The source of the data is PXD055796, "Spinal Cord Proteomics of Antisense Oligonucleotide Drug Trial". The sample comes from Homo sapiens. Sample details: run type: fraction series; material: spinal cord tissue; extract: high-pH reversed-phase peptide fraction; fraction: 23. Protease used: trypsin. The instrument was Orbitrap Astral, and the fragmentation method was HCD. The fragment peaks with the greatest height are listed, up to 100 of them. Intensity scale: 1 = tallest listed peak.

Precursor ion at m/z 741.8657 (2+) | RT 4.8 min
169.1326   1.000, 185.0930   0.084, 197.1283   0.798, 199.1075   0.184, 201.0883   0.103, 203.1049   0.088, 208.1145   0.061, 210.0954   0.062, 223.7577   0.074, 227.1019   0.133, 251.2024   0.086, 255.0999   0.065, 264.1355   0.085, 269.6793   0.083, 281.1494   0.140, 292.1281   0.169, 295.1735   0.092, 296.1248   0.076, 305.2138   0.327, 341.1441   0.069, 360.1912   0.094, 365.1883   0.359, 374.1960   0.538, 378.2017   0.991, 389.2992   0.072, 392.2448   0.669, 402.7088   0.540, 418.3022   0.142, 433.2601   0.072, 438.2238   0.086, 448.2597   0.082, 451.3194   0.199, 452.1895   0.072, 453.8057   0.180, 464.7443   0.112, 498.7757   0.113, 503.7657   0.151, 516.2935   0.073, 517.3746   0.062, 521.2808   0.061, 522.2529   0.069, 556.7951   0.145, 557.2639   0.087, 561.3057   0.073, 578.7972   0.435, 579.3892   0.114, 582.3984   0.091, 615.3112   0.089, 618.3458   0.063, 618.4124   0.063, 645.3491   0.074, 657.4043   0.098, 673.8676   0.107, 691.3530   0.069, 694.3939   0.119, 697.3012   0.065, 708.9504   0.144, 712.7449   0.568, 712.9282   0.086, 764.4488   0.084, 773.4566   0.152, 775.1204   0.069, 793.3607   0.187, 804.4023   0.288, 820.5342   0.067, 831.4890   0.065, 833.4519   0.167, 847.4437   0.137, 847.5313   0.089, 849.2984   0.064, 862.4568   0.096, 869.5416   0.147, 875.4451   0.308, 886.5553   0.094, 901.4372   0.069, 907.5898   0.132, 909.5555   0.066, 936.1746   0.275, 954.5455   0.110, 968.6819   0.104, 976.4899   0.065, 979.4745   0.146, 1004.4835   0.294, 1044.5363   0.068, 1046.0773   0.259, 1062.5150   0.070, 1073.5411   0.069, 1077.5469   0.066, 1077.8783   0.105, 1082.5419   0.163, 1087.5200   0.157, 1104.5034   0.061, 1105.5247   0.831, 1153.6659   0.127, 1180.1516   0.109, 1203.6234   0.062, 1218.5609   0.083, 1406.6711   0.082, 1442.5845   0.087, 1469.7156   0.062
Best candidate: [+304.2071]-SPEEGAETPVY, probability 99%
Formula: C59[13C]7H100N12[15N]2O24
Precursor error: -2.8 ppm
Cleavages seen: 7 of 10
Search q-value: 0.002
Source protein: Carbonyl reductase [NADPH] 1 (CBR1, P16152)
Protein positions: 243-253
Taxon: Homo sapiens
Precursor neutral mass: 1481.717 Da
Peptide ends: one end was not made by the enzyme
Order not fixed by the main ion series: P2-E3, E4-G5, V10-Y11
Fragment matches:
y2	281.1494
tag ion	305.2138
y3-H2O	360.1912
y3	378.2017
b1	392.2448
b3	618.3458
b5	804.4023
a6	847.4437
b6	875.4451
a7	976.4899
b7	1004.4835
b8-H2O	1087.5200
b8	1105.5247